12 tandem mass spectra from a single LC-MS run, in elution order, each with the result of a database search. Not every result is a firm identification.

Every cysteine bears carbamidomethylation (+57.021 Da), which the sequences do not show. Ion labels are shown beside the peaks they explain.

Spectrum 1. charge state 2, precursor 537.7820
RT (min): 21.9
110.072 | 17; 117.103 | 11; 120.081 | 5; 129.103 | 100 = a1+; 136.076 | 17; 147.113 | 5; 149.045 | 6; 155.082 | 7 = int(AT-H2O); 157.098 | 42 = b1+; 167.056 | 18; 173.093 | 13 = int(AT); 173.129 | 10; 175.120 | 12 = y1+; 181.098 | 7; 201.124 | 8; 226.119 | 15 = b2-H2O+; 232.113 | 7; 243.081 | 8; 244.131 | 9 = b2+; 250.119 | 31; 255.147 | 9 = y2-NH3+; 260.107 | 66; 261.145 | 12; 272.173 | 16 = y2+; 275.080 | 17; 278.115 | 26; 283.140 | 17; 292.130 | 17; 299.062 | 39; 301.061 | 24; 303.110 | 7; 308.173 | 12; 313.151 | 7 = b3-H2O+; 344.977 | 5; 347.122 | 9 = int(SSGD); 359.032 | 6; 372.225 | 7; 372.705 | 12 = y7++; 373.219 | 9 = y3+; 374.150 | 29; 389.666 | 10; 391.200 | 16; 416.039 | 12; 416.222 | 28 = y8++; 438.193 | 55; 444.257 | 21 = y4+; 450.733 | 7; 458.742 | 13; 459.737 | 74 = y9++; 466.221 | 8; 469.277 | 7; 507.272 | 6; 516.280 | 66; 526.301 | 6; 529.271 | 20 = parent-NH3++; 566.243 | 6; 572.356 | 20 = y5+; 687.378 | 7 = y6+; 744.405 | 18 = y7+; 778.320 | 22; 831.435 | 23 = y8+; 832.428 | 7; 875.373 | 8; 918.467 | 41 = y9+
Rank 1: [Carbamyl]-ISSGDKATPR 90%
Modifications: carbamylation on the N-terminus
Mass error: +2.7 ppm
Neutral mass: 1073.549 Da
Order taken from the database: none

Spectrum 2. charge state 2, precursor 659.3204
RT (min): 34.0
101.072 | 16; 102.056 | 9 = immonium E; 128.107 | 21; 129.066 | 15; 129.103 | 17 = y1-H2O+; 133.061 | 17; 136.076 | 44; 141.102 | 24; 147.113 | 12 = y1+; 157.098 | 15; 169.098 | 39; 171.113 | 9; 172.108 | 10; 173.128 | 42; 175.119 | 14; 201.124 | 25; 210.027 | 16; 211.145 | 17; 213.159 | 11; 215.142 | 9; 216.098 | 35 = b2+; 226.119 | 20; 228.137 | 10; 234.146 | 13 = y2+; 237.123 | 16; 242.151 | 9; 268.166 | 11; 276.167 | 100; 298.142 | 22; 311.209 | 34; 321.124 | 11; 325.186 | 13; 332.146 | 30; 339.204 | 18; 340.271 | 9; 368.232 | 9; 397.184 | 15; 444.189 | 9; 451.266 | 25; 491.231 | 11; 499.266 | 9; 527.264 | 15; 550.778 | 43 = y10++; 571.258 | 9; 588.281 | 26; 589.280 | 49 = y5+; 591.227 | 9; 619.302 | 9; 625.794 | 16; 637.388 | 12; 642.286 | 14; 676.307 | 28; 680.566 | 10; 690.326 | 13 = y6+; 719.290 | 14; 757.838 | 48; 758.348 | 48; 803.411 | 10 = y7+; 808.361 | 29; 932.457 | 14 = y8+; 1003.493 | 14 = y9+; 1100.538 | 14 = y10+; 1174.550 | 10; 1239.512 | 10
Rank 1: TNPAELTPEESK with an M+2 precursor 80%; TN[Deamidated]PAELTPEESK with an M+1 precursor 10%
Neutral mass: 1316.626 Da (M+2 peak)

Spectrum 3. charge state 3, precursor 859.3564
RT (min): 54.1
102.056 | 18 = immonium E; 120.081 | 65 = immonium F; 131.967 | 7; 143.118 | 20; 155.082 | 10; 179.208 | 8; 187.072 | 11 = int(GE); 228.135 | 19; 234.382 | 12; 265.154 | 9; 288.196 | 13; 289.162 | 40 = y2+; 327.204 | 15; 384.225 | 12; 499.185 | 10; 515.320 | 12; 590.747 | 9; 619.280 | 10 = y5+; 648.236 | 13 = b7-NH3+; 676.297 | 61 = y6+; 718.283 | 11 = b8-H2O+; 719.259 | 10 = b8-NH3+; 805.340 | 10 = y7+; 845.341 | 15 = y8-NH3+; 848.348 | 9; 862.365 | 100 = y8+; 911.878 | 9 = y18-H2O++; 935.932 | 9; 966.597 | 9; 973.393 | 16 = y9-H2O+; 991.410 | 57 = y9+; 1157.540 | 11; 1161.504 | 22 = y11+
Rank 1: TGNSSSMAGSN[Deamidated]GEFSGIEGEGTNDNR 55%; TGNSSSMAGSNGEFSGIEGEGTNDNR with an M+1 precursor 20%; TGN[Deamidated]SSSMAGSNGEFSGIEGEGTNDNR 15%
Neutral mass: 2575.047 Da

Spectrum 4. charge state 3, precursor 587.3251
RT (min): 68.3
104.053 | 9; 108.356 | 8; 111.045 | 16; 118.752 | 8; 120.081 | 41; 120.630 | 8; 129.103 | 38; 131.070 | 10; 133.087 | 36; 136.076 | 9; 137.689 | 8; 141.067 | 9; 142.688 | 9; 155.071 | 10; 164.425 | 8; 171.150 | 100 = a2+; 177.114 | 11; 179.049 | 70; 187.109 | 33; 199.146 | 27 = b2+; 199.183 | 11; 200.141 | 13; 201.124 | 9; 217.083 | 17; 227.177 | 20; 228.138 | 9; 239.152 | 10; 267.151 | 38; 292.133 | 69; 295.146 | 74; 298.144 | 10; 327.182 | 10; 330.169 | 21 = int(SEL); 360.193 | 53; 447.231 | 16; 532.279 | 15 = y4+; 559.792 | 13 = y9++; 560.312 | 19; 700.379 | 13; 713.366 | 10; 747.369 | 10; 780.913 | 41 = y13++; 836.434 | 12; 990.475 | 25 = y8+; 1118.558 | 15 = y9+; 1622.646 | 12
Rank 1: VVSELLKEETVEVER with an M+1 precursor 65%; something unlisted 35%
Neutral mass: 1758.953 Da (M+1 peak)

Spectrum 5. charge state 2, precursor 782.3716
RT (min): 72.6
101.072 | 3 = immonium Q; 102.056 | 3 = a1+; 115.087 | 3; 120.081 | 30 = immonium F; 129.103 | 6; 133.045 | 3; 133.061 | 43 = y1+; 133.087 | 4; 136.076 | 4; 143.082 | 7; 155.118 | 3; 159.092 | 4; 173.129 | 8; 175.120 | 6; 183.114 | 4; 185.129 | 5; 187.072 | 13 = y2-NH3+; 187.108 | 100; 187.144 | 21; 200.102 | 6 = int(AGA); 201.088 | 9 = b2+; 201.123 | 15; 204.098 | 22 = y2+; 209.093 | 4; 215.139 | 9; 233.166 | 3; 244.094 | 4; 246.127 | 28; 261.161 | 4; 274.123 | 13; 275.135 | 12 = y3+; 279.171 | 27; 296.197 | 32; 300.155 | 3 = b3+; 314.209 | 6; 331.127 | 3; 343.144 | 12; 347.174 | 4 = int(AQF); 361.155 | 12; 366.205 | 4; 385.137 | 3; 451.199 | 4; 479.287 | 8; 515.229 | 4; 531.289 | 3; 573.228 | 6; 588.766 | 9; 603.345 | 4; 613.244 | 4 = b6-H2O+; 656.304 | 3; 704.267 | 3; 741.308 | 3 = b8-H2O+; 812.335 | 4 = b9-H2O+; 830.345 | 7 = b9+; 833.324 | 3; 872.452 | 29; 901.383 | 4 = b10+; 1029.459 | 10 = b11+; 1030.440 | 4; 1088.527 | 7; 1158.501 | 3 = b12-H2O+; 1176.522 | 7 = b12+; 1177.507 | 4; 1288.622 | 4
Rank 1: EAVDDTAGAAQFIAAN 99%
Modifications: none
Mass error: +4.7 ppm
Neutral mass: 1562.729 Da
Order taken from the database: E1-A2, D4-A9

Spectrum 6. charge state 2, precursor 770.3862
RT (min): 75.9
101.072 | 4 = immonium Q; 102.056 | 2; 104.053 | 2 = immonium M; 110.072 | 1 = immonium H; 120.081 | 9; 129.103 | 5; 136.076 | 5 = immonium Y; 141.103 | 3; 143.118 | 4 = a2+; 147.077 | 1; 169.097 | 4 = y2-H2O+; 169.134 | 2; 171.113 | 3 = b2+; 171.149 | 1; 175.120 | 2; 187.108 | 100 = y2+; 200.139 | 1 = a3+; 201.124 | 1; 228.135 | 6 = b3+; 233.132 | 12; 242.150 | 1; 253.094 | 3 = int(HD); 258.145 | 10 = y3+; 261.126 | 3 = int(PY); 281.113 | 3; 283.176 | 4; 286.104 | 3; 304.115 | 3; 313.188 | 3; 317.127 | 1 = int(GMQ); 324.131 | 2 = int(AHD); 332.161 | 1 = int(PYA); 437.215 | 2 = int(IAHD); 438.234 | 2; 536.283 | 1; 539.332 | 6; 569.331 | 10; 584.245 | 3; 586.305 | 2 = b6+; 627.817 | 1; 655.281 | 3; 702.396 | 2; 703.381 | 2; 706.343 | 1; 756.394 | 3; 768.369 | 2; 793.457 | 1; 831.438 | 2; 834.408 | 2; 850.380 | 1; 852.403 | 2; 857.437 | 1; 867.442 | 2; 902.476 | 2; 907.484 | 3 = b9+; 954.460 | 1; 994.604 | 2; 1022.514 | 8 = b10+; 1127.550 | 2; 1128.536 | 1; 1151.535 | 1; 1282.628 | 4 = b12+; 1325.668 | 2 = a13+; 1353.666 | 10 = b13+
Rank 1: GLGMQVIAHDPYAPA 99%
Modifications: none
Mass error: +1.8 ppm
Neutral mass: 1538.758 Da
Order taken from the database: G1-L2, M4-V6, I7-H9, P11-Y12, P14-A15

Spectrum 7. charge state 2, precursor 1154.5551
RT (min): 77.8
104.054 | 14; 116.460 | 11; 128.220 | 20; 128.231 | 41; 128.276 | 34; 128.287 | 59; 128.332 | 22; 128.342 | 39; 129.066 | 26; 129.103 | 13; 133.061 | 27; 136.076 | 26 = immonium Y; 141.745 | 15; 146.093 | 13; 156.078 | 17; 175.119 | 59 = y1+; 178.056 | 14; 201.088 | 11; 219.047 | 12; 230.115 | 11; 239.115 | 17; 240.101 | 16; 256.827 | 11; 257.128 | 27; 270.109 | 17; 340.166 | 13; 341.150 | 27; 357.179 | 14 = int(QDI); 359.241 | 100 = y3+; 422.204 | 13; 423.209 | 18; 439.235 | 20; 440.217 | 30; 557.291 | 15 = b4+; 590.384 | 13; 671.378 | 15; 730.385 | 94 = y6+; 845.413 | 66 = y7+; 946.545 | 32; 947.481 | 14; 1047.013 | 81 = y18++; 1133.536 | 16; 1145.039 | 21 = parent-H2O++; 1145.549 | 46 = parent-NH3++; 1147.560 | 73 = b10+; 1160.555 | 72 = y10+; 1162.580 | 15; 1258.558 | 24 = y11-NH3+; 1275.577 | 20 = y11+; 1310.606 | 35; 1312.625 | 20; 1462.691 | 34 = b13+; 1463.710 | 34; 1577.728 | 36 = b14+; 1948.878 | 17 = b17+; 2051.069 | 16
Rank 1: VDRWAALGYDISDDQQDIAR with an M+1 precursor 90%
Modifications: none
Neutral mass: 2307.096 Da (M+1 peak)
Order taken from the database: V1-D2, R3-W4, A5-Y9, I11-D13, Q15-D17, I18-A19

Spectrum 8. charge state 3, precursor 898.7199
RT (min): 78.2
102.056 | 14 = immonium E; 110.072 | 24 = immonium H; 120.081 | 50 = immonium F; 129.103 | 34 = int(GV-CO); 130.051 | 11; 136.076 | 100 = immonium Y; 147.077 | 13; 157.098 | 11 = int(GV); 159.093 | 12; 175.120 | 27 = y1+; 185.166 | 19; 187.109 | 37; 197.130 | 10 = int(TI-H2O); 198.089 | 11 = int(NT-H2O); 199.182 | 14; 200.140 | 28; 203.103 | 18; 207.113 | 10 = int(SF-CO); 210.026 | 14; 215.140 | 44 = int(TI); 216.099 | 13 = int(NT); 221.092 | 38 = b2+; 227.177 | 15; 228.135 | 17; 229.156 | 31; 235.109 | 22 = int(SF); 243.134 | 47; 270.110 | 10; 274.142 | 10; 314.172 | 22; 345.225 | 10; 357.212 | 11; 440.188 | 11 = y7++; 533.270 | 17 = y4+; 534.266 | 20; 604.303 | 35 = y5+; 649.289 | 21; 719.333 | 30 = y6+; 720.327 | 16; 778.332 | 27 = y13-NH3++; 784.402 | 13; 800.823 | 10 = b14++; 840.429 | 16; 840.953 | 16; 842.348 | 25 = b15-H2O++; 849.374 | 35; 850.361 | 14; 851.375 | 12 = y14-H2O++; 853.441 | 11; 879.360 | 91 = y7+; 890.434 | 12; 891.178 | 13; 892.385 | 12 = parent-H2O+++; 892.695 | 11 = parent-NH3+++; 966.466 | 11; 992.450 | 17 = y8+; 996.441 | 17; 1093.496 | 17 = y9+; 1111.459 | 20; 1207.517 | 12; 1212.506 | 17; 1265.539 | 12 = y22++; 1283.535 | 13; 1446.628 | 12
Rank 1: YGVGN[Deamidated]TEDHFMSFNTICDATQER with an M+1 precursor 35%; YGVGNTEDHFMSFN[Deamidated]TICDATQER with an M+1 precursor 25%; YGVGNTEDHFMSFNTICDATQER with an M+2 precursor 25%
Neutral mass: 2693.138 Da (M+1 peak)

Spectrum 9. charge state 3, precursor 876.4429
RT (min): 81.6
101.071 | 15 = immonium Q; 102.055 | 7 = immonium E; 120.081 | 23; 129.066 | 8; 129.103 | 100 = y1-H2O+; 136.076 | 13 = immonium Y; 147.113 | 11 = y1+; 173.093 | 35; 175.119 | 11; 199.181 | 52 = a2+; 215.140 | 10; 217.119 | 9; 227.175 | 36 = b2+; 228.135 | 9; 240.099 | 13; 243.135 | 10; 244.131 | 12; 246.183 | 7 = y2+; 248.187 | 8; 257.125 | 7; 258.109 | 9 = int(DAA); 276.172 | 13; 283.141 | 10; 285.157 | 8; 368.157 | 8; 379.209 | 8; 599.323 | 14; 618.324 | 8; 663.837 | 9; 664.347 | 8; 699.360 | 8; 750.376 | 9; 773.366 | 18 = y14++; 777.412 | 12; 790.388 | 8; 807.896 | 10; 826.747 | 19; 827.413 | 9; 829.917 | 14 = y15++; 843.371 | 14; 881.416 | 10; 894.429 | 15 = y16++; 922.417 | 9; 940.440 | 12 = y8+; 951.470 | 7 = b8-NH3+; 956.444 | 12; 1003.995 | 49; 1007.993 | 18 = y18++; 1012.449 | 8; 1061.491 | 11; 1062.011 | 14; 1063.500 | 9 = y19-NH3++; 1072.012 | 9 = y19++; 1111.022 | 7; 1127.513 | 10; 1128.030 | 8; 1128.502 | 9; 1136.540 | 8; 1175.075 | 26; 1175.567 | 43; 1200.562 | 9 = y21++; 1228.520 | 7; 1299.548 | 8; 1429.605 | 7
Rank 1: LLEQQNLEIGYDAAKGEYVDMVK with an M+1 precursor 90%
Modifications: none
Neutral mass: 2626.307 Da (M+1 peak)
Order taken from the database: E3-Q4, N6-L7, G10-K15, G16-M21

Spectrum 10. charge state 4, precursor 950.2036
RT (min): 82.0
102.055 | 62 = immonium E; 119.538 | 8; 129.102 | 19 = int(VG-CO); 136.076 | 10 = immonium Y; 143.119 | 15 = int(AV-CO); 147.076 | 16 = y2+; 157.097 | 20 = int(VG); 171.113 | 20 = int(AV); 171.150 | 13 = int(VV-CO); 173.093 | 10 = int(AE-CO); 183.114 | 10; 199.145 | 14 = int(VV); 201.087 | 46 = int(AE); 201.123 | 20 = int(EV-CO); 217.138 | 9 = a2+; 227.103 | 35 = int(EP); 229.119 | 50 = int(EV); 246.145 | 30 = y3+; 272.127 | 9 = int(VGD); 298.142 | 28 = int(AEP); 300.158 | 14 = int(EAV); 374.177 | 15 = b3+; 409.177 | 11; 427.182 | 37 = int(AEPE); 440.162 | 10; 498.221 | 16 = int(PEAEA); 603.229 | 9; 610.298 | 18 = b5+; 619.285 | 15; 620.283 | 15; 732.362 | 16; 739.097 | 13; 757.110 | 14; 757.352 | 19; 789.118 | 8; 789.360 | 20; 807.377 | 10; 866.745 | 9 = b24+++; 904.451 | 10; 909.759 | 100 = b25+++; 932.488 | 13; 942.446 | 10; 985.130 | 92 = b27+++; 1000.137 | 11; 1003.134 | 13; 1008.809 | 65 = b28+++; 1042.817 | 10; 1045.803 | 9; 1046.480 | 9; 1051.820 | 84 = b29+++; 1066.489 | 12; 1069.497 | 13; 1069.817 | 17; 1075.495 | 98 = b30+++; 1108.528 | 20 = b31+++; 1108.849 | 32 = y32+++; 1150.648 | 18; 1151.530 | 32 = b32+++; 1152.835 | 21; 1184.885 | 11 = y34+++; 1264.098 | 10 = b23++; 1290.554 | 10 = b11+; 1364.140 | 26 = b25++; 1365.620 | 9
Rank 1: LMEVHGDYSEEVGAKIERPVGDDAEPEAEAVEVVGA with an M+1 precursor 90%
Modifications: none
Neutral mass: 3796.785 Da (M+1 peak)
Order taken from the database: L1-M2, G6-E11, V12-D23, P26-E27, G35-A36

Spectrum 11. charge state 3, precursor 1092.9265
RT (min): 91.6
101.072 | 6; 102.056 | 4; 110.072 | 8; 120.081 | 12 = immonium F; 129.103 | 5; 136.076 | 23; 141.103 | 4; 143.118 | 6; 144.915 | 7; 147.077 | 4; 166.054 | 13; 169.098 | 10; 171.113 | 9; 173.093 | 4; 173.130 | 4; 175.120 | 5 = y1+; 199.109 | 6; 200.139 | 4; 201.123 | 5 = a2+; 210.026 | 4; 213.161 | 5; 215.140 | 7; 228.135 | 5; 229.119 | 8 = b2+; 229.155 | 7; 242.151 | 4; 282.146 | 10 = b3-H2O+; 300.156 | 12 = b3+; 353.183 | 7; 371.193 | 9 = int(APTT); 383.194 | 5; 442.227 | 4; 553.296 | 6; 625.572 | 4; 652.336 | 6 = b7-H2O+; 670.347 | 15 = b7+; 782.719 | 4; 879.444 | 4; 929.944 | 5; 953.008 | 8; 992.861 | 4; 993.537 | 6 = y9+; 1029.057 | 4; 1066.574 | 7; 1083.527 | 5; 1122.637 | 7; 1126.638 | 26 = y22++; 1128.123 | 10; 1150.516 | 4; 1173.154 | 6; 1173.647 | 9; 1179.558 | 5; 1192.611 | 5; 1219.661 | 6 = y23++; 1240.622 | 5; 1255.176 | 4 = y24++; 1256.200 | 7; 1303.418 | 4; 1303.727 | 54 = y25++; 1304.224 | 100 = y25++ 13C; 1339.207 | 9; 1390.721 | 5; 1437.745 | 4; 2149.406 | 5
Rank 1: LDAPTTAPAWPVGVSGPRPPTTLPFPVPPSPR with an M+1 precursor 90%
Modifications: none
Neutral mass: 3275.758 Da (M+1 peak)
Order taken from the database: L1-D2, P4-A7, P11-L23, P24-P31

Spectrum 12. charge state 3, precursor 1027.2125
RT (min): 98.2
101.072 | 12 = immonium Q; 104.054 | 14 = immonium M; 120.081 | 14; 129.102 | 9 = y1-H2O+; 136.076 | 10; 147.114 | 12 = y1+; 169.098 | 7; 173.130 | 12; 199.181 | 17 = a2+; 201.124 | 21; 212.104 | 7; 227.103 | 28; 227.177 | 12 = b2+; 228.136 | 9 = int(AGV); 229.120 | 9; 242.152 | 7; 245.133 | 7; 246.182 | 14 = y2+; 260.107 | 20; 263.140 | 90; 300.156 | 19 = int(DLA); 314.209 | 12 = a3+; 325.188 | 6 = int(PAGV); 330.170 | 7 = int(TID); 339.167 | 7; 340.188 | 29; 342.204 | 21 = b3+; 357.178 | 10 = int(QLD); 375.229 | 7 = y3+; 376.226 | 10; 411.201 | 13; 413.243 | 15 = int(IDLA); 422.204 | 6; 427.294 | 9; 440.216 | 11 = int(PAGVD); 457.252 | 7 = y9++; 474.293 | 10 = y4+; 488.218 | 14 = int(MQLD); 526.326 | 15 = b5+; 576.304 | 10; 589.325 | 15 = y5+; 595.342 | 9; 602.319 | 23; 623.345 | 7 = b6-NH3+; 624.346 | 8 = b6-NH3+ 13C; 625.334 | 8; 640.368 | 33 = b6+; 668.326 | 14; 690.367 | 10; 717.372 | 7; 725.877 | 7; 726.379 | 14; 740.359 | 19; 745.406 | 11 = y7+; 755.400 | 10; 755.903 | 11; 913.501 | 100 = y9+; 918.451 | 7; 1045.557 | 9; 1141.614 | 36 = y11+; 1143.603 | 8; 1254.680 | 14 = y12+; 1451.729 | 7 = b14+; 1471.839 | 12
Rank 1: LIDLANPN[Deamidated]AQTIDALMQLDLPAGVDVEVK with an M+2 precursor 35%; LIDLANPNAQTIDALMQLDLPAGVDVEVK with an M+3 precursor 30%; LIDLANPNAQ[Deamidated]TIDALMQLDLPAGVDVEVK with an M+2 precursor 10%; LIDLANPNAQTIDALMQ[Deamidated]LDLPAGVDVEVK with an M+2 precursor 10%
Neutral mass: 3078.616 Da (M+2 peak)

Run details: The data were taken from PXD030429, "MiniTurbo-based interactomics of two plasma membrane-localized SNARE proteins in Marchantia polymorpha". The sample under study is from Marchantia polymorpha. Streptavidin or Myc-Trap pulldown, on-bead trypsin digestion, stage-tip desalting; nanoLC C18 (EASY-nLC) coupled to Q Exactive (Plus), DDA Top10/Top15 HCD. Proteins were digested with trypsin. Setup: Q Exactive, HCD.